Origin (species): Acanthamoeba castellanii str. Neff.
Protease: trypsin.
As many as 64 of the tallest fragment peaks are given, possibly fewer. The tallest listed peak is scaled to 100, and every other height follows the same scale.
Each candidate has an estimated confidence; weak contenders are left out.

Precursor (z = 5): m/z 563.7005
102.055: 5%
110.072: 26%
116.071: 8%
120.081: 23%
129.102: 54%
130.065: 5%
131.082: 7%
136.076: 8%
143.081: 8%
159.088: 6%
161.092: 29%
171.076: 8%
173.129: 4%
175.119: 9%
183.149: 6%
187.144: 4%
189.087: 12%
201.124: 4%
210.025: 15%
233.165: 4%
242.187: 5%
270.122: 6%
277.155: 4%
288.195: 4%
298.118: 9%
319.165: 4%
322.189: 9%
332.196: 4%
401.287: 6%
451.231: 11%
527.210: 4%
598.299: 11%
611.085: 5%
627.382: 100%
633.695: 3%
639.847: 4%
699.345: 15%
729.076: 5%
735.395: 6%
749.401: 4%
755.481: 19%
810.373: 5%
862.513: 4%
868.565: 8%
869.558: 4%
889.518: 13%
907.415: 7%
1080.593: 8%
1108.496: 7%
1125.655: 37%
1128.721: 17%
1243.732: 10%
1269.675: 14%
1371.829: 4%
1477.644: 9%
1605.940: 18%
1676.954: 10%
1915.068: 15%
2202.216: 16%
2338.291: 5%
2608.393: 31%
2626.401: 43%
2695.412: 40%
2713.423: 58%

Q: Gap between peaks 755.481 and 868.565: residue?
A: Gap of 113.084 observed, consistent with residue mass 113.084 for leucine or isoleucine (L/I).

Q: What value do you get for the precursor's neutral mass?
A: Evaluating 5 × (m/z − 1.00728) gives 2813.466 Da.

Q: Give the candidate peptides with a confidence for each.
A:
1) TSADTHSTVHTASFKDFLLKPELLR: almost certain, 99%

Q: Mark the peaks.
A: 102.055 = immonium E; 110.072 = immonium H; 120.081 = immonium F; 161.092 = a_2+; 171.076 = b_2-H2O+; 173.129 = int. TV-CO; 175.119 = y_1+; 189.087 = b_2+; 201.124 = int. TV; 242.187 = int. LK; 401.287 = y_3+; 627.382 = y_5+; 755.481 = y_6+; 868.565 = y_7+; 889.518 = y_15++; 1128.721 = y_9+; 1243.732 = y_10+; 1269.675 = y_22-NH3++; 1371.829 = y_11+; 1605.940 = y_13+; 1676.954 = y_14+; 1915.068 = y_16+; 2202.216 = y_19+; 2608.393 = y_23-H2O+; 2626.401 = y_23+; 2695.412 = y_24-H2O+; 2713.423 = y_24+

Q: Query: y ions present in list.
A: y1, y3, y5, y6, y7, y9, y10, y11, y13, y14, y15, y16, y19, y23 and y24.

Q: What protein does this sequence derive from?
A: RNA helicase (ACA1_349660, L8GJC9), residues 37 to 61.